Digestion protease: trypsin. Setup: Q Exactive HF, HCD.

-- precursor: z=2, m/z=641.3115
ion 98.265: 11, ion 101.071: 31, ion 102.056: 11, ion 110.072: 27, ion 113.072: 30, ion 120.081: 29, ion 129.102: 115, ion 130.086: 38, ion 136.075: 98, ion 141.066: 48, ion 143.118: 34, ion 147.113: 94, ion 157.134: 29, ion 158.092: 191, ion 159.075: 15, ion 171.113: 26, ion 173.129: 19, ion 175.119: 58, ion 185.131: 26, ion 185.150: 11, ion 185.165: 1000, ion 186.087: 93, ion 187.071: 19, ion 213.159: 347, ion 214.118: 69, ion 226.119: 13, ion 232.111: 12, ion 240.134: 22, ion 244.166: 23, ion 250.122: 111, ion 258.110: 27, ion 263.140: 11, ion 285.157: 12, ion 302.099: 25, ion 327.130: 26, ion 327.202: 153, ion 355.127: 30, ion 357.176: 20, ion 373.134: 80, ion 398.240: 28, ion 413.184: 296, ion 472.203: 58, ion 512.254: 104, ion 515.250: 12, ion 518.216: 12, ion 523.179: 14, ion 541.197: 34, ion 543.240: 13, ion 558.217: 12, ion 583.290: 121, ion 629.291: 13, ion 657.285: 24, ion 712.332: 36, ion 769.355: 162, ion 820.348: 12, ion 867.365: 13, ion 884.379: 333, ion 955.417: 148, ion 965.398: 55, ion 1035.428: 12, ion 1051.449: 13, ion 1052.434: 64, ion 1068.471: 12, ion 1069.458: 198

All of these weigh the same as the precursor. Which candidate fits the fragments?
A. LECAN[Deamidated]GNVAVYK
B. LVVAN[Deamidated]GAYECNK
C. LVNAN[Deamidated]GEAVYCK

The answer is C, LVNAN[Deamidated]GEAVYCK.

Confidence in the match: 0.99
Peak labels: 147.113 [y1] | 250.122 [y2] | 413.184 [y3] | 512.254 [y4] | 583.290 [y5] | 712.332 [y6] | 769.355 [y7] | 884.379 [y8] | 955.417 [y9] | 1069.458 [y10] | 213.159 [b2] | 327.202 [b3] | 398.240 [b4] | 129.102 [y1-H2O] | 130.086 [y1-NH3] | 232.111 [y2-H2O] | 1051.449 [y10-H2O] | 1052.434 [y10-NH3] | 185.165 [a2] | 143.118 [AV-CO internal] | 158.092 [NA-CO internal] | 159.075 [AN[Deamidated]-CO internal] | 171.113 [AV internal] | 186.087 [NA internal] | 187.071 [AN[Deamidated] internal] | 214.118 [VN internal] | 258.110 [GEA internal] | 263.140 [VY internal] | 285.157 [VNA internal] | 302.099 [N[Deamidated]GE internal] | 357.176 [GEAV internal] | 373.134 [AN[Deamidated]GE internal] | 102.056 [E immonium] | 136.075 [Y immonium]